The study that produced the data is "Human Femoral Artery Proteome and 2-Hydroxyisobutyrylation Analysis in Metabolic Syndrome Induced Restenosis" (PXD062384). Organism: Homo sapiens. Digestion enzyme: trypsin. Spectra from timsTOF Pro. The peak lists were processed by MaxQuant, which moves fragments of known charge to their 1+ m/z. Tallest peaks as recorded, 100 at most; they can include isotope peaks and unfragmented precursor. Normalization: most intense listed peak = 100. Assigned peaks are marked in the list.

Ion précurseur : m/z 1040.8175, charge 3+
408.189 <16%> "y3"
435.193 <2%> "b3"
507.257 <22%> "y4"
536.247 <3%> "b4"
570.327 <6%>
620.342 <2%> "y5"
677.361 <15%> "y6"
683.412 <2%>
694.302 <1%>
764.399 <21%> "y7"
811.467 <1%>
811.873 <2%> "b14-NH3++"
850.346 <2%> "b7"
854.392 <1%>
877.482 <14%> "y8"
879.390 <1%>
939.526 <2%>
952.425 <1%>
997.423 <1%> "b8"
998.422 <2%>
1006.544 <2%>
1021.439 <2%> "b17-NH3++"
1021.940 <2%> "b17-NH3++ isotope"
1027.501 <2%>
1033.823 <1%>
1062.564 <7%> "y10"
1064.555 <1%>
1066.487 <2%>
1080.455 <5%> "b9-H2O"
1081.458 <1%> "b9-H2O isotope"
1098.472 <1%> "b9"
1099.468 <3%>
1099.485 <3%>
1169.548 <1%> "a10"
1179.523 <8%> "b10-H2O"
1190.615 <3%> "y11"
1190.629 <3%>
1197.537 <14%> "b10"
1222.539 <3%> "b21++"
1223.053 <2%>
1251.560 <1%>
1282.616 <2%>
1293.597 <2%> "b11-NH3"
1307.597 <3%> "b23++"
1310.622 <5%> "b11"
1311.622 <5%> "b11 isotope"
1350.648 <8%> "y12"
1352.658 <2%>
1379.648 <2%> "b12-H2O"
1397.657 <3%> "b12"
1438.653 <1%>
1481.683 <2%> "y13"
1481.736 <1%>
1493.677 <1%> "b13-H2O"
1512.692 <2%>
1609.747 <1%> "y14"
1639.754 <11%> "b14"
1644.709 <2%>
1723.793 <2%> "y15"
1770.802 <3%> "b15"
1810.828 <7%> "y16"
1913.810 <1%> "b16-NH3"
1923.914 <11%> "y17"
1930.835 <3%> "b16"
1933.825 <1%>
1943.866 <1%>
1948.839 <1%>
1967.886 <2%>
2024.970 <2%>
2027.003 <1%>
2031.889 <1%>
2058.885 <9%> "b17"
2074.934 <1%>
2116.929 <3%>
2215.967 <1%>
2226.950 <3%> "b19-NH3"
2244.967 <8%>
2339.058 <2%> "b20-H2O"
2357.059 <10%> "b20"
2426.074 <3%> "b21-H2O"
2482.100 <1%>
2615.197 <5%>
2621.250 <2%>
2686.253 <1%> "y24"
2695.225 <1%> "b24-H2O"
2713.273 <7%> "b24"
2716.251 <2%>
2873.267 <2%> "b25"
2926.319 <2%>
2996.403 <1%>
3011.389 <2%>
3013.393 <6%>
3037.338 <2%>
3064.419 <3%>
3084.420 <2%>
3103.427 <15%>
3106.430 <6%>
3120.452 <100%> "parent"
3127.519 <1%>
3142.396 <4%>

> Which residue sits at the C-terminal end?
K, that is, lysine.

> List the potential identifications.
DYRTGPC(+57.02)FTVISNQMC(+57.02)QGQLSGIVC(+57.02)TK [99%]

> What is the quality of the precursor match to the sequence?
A theoretical m/z of 1040.8172 puts the error at +0.3 ppm.

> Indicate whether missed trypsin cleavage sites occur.
The sequence shows 1: after R3.

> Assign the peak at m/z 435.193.
The identity of the m/z 435.193 peak is b3: the first 3 residues (DYR), charge 1+.

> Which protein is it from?
Fibrillin-1 (FBN1, P35555), residues 180 to 206.